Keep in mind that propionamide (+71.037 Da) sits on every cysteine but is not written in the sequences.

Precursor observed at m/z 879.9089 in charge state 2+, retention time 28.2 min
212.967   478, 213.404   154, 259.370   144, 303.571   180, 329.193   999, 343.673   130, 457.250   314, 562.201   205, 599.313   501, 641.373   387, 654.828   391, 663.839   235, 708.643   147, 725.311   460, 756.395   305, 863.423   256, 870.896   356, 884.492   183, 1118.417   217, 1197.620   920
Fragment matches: [(329.193, "y3"), (457.250, "y4"), (641.373, "y6"), (756.395, "y7"), (884.492, "y8"), (1197.620, "y11"), (599.313, "y11++"), (663.839, "y12++"), (562.201, "b5"), (654.828, "y12-H2O++"), (870.896, "precursor-H2O++")]
Plausible peptides:
  TSEDEPSEKDALQPGR, 0.90
Modified residues: none
Elemental formula: C71H115N21O31
Error: -2.0 ppm
Matched intensity: 69%
Backbone bonds with an ion: 7 of 15
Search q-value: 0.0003
Organism: Bos taurus
Observed mass: 1757.803 Da
Order not shown by the fragments: T1-D4, P6-E8, A11-L12, P14-R16

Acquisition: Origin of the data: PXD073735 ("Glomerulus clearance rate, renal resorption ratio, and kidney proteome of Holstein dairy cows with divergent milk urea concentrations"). The sample was sourced from Bos taurus. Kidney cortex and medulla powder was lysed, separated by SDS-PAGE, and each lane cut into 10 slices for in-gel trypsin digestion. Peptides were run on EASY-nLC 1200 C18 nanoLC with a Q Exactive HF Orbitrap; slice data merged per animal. Conditions of this sample: strain: German Holstein; material: kidney cortex and medulla; medium: total mixed ration, 15% crude protein. The peptides result from digestion with trypsin. Run on Q Exactive HF.